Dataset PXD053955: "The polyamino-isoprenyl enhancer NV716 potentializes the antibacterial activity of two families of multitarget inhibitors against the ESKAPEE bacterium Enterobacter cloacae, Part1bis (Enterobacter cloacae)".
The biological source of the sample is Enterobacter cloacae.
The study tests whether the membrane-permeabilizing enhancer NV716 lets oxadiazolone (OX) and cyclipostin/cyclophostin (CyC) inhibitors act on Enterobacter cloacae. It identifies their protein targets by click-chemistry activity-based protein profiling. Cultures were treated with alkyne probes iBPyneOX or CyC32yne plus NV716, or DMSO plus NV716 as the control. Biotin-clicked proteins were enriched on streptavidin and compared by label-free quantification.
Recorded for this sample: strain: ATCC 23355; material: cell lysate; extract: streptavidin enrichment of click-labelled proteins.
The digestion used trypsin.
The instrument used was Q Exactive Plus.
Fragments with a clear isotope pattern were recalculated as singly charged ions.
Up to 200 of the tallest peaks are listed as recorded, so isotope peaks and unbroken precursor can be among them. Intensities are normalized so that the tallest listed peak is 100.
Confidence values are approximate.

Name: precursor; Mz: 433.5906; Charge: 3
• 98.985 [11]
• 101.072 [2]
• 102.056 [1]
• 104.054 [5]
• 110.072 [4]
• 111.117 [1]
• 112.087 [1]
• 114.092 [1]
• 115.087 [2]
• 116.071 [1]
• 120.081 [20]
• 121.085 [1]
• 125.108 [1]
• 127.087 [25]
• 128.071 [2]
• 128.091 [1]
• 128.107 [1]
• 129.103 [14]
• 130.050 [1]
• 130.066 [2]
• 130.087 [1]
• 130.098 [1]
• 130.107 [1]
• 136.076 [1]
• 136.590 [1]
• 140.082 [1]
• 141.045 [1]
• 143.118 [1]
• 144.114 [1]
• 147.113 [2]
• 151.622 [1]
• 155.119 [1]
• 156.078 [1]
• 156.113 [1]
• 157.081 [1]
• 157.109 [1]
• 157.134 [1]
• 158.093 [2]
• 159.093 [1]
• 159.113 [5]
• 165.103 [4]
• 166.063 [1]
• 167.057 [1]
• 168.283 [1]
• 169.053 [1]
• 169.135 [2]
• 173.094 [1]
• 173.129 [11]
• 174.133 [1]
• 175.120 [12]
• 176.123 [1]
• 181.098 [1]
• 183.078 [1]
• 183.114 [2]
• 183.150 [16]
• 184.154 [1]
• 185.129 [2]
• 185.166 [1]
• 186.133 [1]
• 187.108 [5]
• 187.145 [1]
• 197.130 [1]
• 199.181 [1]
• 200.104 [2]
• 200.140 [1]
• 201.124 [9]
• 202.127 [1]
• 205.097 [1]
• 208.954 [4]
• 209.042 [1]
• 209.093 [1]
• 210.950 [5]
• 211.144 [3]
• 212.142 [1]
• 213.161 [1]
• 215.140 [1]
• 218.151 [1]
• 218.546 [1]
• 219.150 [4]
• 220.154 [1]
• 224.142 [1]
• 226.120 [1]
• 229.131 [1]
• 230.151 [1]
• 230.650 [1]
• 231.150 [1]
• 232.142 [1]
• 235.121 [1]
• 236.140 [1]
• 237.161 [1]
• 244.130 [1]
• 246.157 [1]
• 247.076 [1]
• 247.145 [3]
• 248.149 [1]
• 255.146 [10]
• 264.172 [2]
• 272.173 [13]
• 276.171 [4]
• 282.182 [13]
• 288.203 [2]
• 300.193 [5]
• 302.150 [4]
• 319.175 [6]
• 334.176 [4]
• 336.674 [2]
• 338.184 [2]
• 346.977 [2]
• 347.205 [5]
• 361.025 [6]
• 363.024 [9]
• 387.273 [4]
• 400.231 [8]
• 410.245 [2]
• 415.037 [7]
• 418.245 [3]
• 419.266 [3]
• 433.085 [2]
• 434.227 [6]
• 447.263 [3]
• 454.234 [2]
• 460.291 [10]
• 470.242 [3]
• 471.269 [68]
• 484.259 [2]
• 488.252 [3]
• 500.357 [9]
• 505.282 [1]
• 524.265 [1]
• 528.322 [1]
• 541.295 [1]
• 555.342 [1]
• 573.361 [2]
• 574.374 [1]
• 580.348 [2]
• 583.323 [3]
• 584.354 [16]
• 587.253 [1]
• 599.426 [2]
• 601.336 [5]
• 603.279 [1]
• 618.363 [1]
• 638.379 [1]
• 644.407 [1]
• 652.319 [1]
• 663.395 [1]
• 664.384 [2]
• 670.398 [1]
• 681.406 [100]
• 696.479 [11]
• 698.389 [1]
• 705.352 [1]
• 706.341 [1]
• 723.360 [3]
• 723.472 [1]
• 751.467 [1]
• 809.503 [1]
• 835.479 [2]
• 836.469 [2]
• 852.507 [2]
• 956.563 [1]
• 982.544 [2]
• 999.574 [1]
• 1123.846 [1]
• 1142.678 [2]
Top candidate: LSVFK[Carbamyl]PIAQPR
Conf.: very likely
Modifications: carbamylation on K5
Calculated monoisotopic mass: 1297.7507 Da
Mass error: -0.5 ppm
Observed mass: 1297.750 Da
Peaks accounted for: 101.072 [Imm-Q], 112.087 [Imm-R-NH3], 120.081 [Imm-F], 121.085 [Imm-F 13C], 136.590 [y2++], 157.109 [y1-H2O], 157.134 [IA-CO internal], 158.093 [y1-NH3], 159.113 [SV-CO internal], 173.129 [a2], 174.133 [a2 13C], 175.120 [y1], 176.123 [y1 13C], 183.114 [b2-H2O], 183.150 [PI-CO internal], 184.154 [PI-CO internal 13C], 185.129 [IA internal], 187.108 [SV internal], 200.104 [AQ internal], 201.124 [b2], 202.127 [b2 13C], 211.144 [PI internal], 219.150 [VF-CO internal], 220.154 [VF-CO internal 13C], 226.120 [QP internal], 236.140 [y4++], 247.145 [VF internal], 248.149 [VF internal 13C], 255.146 [y2-NH3], 272.173 [y2], 282.182 [b3-H2O], 300.193 [b3], 319.175 [FK[Carbamyl] internal], 334.176 [SVF internal], 400.231 [y3], 410.245 [PIAQ internal], 418.245 [y7-NH3++], 419.266 [a4], 447.263 [b4], 471.269 [y4], 505.282 [SVFK[Carbamyl] internal], 584.354 [y5], 601.336 [b5-NH3], 618.363 [b5], 664.384 [y6-NH3], 681.406 [y6], 698.389 [b6-NH3], 835.479 [y7-NH3], 852.507 [y7], 982.544 [y8-NH3], 999.574 [y8]